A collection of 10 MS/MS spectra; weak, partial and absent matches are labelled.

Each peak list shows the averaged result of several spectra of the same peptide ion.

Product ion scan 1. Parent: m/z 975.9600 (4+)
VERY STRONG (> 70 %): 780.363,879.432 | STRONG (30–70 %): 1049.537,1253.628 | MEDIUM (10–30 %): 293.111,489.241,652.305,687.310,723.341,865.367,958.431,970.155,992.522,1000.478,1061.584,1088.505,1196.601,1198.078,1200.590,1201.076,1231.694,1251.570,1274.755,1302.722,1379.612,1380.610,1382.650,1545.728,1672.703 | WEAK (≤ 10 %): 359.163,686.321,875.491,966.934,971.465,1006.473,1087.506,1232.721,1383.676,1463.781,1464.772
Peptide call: QQAQN[Deamidated]WQPGHPLDPATTMGTLIDC[Carbamidomethyl]AHADSVHSFIR (60%)
Fragment assignments:
1200.590  y22 2+
1201.076  y22 2+ M+1
1382.650  y12-NH3
1251.570  b23 2+
971.465  p-H2O 4+
1383.676  y12-NH3 M+1
1006.473  y18-H2O 2+

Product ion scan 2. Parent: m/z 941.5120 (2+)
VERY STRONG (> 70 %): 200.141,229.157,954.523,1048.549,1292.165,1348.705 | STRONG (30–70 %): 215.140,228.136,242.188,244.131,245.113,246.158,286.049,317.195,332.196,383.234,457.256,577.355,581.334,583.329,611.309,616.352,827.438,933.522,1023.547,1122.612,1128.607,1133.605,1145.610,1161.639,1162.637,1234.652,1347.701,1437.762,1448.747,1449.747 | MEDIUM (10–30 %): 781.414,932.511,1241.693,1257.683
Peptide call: Q[Gln->pyro-Glu]IEKEAVEIVSEVLKNA (90%)
Fragment assignments:
332.196  y3
1023.547  b9
611.309  b5
1122.612  b10
1437.762  b13
932.511  p-H2O 2+
781.414  b7

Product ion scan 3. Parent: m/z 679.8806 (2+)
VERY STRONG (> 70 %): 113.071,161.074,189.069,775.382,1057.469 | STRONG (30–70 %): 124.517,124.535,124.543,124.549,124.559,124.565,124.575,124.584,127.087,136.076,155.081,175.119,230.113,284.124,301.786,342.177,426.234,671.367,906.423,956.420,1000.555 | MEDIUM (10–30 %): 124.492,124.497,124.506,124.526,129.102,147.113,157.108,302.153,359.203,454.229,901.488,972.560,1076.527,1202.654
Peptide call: RAGEIFQVVPSR (90%)
Fragment assignments:
175.119  y1
342.177  y3-NH3
671.367  p-NH3 2+
1000.555  b9
359.203  y3
901.488  b8
972.560  a9
1202.654  y11
157.108  y1-H2O

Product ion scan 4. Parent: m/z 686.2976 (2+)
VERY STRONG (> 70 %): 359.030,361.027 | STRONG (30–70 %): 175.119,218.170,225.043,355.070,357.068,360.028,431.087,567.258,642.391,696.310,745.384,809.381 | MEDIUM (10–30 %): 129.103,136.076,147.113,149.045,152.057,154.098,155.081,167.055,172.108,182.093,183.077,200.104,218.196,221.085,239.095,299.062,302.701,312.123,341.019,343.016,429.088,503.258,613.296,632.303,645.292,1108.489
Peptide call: QAESM[Oxidation]LESM[Oxidation]ASR (90%)
Fragment assignments:
175.119  y1
696.310  y6
567.258  y5
745.384  y7-CH4SO
809.381  y7
172.108  a2
200.104  b2
503.258  y5-CH4SO
312.123  b3-NH3
1108.489  y10-CH4SO
632.303  y6-CH4SO
182.093  b2-H2O
183.077  b2-NH3

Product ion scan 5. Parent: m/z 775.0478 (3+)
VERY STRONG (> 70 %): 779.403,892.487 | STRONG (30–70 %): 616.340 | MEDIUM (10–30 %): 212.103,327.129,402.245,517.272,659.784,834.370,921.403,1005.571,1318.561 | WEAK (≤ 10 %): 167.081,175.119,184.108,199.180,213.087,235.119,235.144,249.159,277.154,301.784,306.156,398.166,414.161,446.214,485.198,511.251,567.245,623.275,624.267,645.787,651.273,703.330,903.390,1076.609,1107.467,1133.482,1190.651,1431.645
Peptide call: PNPHAWMSPDNALIYVDNIR (99%)
Fragment assignments:
779.403  y6
892.487  y7
616.340  y5
1005.571  y8
402.245  y3
921.403  b8
212.103  b2
327.129  PDN internal
659.784  b12 2+
834.370  b7
1318.561  b12
703.330  b6
398.166  PDNA internal
175.119  y1
624.267  b11 2+
446.214  b4
235.119  PH internal
1431.645  b13
213.087  PD internal
1133.482  b10
1076.609  y9
414.161  SPDN internal
903.390  b8-H2O
249.159  IY-CO internal
623.275  PHAWM internal
184.108  a2
651.273  b12-NH3 2+
306.156  PHA internal
1190.651  y10
277.154  IY internal
511.251  PDNAL internal
567.245  b10 2+

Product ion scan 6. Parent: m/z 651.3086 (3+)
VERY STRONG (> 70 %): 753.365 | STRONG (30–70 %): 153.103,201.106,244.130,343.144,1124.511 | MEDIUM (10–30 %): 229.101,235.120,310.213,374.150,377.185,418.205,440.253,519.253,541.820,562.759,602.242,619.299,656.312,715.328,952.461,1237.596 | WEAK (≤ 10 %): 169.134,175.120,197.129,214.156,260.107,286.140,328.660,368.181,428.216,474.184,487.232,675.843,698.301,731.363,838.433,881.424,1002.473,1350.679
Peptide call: PMNMQLLGDAQPHTGGER (99%)
Fragment assignments:
753.365  y7
343.144  b3
1124.511  y11
201.106  a2
519.253  y5
377.185  y7 2+
229.101  b2
1237.596  y12
952.461  y9
418.205  y4
374.150  NMQ internal
656.312  y6
619.299  y12 2+
235.120  PH internal
562.759  y11 2+
602.242  b5
715.328  b6
175.120  y1
368.181  y7-H2O 2+
260.107  MQ internal
881.424  y8
1350.679  y13
474.184  b4
731.363  y14-NH3 2+
286.140  LGD internal
675.843  y13 2+
328.660  y6 2+
487.232  NMQL internal
698.301  b6-NH3

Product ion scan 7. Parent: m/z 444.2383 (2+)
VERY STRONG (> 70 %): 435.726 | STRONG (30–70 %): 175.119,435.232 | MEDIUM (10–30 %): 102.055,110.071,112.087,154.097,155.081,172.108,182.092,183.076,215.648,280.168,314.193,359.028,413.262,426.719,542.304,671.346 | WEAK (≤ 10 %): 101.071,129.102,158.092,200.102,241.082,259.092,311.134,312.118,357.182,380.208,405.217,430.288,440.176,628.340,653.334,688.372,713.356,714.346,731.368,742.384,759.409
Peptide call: QAEEVRR (99%)
Fragment assignments:
435.726  p-NH3 2+
435.232  p-H2O 2+
175.119  y1
102.055  Imm-E
112.087  Imm-R-NH3
413.262  y3-NH3
182.092  b2-H2O
542.304  y4-NH3
183.076  b2-NH3
671.346  y5-NH3
314.193  y2-NH3
172.108  a2
280.168  y4 2+
101.071  a1
713.356  b6
688.372  y5
380.208  y6 2+
312.118  b3-NH3
241.082  EE-H2O internal
200.102  b2
440.176  b4-H2O
158.092  y1-NH3
742.384  y6-NH3
259.092  EE internal
430.288  y3
759.409  y6
311.134  b3-H2O
357.182  b6 2+

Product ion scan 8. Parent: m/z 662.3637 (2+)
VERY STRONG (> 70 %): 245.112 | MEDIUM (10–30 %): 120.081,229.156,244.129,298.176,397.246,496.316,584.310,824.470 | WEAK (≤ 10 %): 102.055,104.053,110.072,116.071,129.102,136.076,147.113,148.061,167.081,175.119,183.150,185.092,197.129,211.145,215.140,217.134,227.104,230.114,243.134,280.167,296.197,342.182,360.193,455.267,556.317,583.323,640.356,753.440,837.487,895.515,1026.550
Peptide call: PSLMAAIVTQHR (99%)
Fragment assignments:
298.176  b3
824.470  y7
895.515  y8
280.167  b3-H2O
1026.550  y9
185.092  b2
640.356  y5
104.053  Imm-M
753.440  y6
167.081  b2-H2O
175.119  y1
110.072  Imm-H

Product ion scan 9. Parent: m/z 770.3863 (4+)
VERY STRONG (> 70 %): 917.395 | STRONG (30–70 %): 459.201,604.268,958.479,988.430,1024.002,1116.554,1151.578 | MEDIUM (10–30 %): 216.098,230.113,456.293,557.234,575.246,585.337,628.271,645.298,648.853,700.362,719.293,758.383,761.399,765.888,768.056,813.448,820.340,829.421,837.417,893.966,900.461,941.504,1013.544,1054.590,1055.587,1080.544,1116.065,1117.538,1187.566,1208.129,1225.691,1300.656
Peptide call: QTFN[Deamidated]TAIAAIMELMNKLAKAPTDGEQDR (99%)
Fragment assignments:
917.395  y8
1024.002  y18 2+
604.268  y5
1116.554  y20 2+ M+1
988.430  y9
1151.578  y21 2+
459.201  y8 2+
958.479  y17 2+
1116.065  y20 2+
1080.544  y19 2+
1187.566  y11
893.966  y16 2+
820.340  y7
837.417  y15 2+
829.421  y23 3+
765.888  p-H2O 4+
719.293  y6
768.056  y21 3+
575.246  b5-H2O
230.113  b2
1300.656  y12
1208.129  y22 2+

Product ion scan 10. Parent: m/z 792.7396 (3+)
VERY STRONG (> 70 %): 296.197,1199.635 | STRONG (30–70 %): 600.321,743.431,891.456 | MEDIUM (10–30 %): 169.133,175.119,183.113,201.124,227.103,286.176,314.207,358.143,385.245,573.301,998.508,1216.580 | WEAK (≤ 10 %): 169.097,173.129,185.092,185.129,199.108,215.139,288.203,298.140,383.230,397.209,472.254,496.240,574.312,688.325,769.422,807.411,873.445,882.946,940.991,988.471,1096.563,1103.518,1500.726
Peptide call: PSPVDVPAINGILDDGKDTPAER (99%)
Fragment assignments:
891.456  y17 2+
998.508  y19 2+
573.301  y5
175.119  y1
1216.580  y11
873.445  y8
185.092  b2
882.946  y17-NH3 2+
496.240  b5
940.991  y18 2+
472.254  y4
988.471  y9
574.312  y5 M+1
1096.563  y21 2+
1500.726  y14
688.325  y6
298.140  PAE internal
807.411  y15 2+

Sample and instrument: Derived from Escherichia coli. Peptides were fragmented with HCD.